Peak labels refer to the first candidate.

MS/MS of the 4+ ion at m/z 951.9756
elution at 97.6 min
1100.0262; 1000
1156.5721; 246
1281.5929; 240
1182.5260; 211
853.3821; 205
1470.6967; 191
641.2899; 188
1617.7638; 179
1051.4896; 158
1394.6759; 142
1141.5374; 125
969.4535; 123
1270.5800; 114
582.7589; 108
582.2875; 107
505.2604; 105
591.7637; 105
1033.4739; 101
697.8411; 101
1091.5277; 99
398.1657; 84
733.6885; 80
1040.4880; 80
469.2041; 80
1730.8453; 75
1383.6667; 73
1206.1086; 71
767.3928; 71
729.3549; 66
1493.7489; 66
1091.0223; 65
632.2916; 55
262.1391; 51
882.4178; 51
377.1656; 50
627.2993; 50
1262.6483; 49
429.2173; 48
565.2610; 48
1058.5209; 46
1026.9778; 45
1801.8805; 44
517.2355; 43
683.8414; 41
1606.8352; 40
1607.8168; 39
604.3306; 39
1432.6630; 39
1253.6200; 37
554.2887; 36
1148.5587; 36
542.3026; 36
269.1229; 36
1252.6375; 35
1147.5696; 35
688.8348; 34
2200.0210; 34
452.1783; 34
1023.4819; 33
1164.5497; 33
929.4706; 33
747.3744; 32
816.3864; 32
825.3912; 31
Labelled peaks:
m/z 262.1391: y2
m/z 269.1229: internal PGN
m/z 377.1656: y3
m/z 398.1657: internal PGNE
m/z 429.2173: internal PTMV
m/z 469.2041: internal PGNEA
m/z 505.2604: y4
m/z 517.2355: b10-H2O^2
m/z 542.3026: internal PTMVL
m/z 582.2875: internal PGNEAL
m/z 582.7589: b11-H2O^2
m/z 591.7637: b11^2
m/z 604.3306: y5
m/z 632.2916: b12-H2O^2
m/z 688.8348: b13-H2O^2
m/z 697.8411: b13^2
m/z 733.6885: y20^3
m/z 747.3744: b14^2
m/z 767.3928: y6
m/z 825.3912: a8
m/z 853.3821: b8
m/z 882.4178: y7
m/z 929.4706: b18-NH3^2
m/z 969.4535: y8
m/z 1033.4739: b10-H2O
m/z 1040.4880: y9
m/z 1051.4896: b10
m/z 1091.0223: y20-H2O^2
m/z 1091.5277: y20-NH3^2
m/z 1100.0262: y20^2
m/z 1141.5374: y10
m/z 1147.5696: y21-H2O^2
m/z 1156.5721: y21^2
m/z 1182.5260: b11
m/z 1206.1086: y22^2
m/z 1262.6483: y23^2
m/z 1270.5800: y11
m/z 1281.5929: b12
m/z 1383.6667: y12
m/z 1394.6759: b13
m/z 1470.6967: y13
m/z 1493.7489: b14
m/z 1606.8352: b15
m/z 1617.7638: y14
m/z 1730.8453: y15
m/z 1801.8805: y16
Best candidate: KYSGSSGWPTMVLVLPGNEALFSLETASDYVKDDK
P(correct): 99%
Other candidates: none found
Molecular formula: C171H262N40O56S; Precursor mass error: +3.4 ppm; Intensity explained: 85%; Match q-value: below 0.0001; Protein: E3 ubiquitin-protein ligase MYCBP2 (Mycbp2, Q7TPH6); Protein's organism: Mus musculus

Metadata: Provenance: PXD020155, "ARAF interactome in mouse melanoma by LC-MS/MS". The biological source of the sample is Mus musculus. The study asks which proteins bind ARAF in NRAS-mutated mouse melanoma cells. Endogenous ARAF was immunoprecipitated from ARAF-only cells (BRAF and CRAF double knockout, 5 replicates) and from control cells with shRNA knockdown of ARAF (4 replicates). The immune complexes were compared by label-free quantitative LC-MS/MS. Conditions of this sample: strain: NRAS-mutated mouse melanoma cells; material: cultured melanoma cells; medium: HAM F-12 with 10% fetal bovine serum; extract: anti-ARAF immunoprecipitation, on-bead tryptic digest. Enzyme used for proteolysis: trypsin. Fragmentation was carried out by HCD, with Q Exactive HF-X as the instrument.